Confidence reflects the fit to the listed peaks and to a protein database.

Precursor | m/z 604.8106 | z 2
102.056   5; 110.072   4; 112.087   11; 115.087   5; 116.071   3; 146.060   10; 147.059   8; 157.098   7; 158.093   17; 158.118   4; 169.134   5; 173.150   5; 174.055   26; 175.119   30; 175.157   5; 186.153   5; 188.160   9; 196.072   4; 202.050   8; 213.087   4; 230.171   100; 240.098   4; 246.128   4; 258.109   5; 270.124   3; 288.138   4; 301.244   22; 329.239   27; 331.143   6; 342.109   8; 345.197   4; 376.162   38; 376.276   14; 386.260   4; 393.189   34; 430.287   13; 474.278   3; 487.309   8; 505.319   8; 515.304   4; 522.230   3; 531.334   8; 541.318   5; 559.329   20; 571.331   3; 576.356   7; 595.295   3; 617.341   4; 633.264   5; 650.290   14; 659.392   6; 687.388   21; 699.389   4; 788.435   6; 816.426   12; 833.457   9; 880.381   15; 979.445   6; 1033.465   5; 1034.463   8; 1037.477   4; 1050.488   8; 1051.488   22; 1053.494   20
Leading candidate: [TMT6plex]-VTEQEW[Dioxidation]R (prob. 0.90)
Monoisotopic mass: 1207.6036 Da
Mass error: +2.5 ppm
Intensity explained: 59%
Cleavages seen: 6 of 6
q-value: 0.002
Species: Mus musculus
Measured neutral mass: 1207.607 Da
Ion assignments:
* 175.119 = y(1)
* 393.189 = y(2)
* 522.230 = y(3)
* 650.290 = y(4)
* 880.381 = y(6)
* 329.239 = b(1)
* 430.287 = b(2)
* 559.329 = b(3)
* 687.388 = b(4)
* 816.426 = b(5)
* 158.093 = y(1)-NH3
* 376.162 = y(2)-NH3
* 633.264 = y(4)-NH3
* 541.318 = b(3)-H2O
* 301.244 = a(1)
* 531.334 = a(3)
* 659.392 = a(4)
* 788.435 = a(5)
* 240.098 = internal EQ-H2O
* 258.109 = internal EQ
* 102.056 = immonium E
* 112.087 = immonium R-NH3
* 230.171 = tag ion

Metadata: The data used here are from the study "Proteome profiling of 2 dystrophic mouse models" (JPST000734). This sample is of Mus musculus origin. Recorded for this sample: strain: C57BL/6 background; material: tibialis anterior muscle; health: mixed: healthy and Duchenne muscular dystrophy models; time: 16 weeks of age; multiplexed genotypes: wild type, mdx, mdx52 (3 mice each); fraction: IEF fraction 50. The proteins were cleaved with trypsin. Spectra were recorded on Q Exactive using HCD fragmentation.